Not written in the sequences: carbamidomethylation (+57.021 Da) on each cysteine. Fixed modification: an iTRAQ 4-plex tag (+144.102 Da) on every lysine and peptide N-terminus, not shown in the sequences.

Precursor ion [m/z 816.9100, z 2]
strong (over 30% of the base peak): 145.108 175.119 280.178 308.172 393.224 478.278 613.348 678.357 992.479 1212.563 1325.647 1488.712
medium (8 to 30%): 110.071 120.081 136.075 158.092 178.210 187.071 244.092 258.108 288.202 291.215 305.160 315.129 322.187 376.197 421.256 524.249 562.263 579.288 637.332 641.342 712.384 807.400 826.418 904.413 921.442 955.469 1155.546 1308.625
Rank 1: YLGYANEVGEAFR, probability 0.99
Mods: only the fixed ones; Precursor error: -0.7 ppm; Intensity explained: 86%; Backbone bonds with an ion: 11 of 12; Precursor neutral mass: 1631.805 Da
Ions assigned: y1 at 175.119, y2 at 322.187, y3 at 393.224, y5 at 579.288, y6 at 678.357, y7 at 807.400, y8 at 921.442, y9 at 992.479, y10 at 1155.546, y11 at 1212.563, y12 at 1325.647, b1 at 308.172, b2 at 421.256, b3 at 478.278, b4 at 641.342, b5 at 712.384, b6 at 826.418, b7 at 955.469, y1-NH3 at 158.092, y2-NH3 at 305.160, y3-NH3 at 376.197, y5-NH3 at 562.263, y8-NH3 at 904.413, y12-NH3 at 1308.625, a1 at 280.178, a4 at 613.348, internal GE at 187.071, internal NE at 244.092, internal GEA at 258.108, internal ANE at 315.129, F immonium at 120.081, Y immonium at 136.075, tag ion at 145.108

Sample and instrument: Organism(s): Mus musculus. Recorded for this sample: material: sperm; itraq mix: Cmtm4 knockout and wild type. Enzymatic digestion was performed using trypsin. These spectra were measured on Q Exactive.